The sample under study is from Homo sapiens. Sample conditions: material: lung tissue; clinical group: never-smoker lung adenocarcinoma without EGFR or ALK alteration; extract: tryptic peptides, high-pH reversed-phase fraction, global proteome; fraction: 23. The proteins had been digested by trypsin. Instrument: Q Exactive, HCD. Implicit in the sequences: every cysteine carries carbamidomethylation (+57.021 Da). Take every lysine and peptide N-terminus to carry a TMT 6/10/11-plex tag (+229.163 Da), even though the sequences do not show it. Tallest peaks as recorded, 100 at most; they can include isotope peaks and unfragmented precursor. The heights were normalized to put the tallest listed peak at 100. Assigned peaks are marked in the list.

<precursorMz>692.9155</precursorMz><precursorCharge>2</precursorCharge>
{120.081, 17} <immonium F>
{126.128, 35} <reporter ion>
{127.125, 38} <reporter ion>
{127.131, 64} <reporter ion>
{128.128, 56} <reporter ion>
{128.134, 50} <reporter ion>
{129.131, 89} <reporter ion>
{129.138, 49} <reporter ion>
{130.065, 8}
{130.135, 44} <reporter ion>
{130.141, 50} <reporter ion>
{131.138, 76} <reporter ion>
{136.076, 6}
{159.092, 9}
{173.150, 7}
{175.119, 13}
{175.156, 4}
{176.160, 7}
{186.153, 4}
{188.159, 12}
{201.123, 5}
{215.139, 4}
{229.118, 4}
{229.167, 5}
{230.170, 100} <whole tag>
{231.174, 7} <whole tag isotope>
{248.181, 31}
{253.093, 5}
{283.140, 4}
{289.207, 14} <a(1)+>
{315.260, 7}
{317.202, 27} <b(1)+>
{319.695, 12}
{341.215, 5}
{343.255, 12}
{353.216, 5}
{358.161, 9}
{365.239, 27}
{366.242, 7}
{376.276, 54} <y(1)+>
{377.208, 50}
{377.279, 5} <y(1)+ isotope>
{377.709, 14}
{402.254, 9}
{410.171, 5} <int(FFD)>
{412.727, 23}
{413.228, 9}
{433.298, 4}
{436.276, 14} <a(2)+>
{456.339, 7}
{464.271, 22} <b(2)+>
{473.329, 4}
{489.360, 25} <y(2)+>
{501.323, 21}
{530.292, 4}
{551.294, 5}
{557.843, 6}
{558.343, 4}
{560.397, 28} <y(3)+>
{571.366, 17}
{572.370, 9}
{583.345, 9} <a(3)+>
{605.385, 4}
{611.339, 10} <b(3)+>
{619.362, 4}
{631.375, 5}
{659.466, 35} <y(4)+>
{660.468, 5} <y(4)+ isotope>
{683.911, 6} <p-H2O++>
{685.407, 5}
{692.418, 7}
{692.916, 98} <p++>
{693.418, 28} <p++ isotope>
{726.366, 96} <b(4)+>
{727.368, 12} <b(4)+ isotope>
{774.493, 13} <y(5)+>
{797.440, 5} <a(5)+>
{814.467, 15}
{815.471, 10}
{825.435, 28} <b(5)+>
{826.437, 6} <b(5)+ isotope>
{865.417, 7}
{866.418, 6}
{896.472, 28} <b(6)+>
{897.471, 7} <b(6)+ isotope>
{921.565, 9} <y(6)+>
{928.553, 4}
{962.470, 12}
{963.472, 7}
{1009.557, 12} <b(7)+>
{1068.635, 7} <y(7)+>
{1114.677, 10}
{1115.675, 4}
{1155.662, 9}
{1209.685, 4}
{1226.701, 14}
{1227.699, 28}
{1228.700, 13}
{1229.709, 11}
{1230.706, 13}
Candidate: SFFDVALK
ID confidence: very high, 99%
PTMs: only the fixed ones
Calculated monoisotopic mass: 1383.8168 Da
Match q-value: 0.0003
Protein match: Aryl hydrocarbon receptor (AHR, P35869)
Position in protein: 81-88
Organism: Homo sapiens
Precursor neutral mass: 1383.816 Da
Stretches of unproven order: none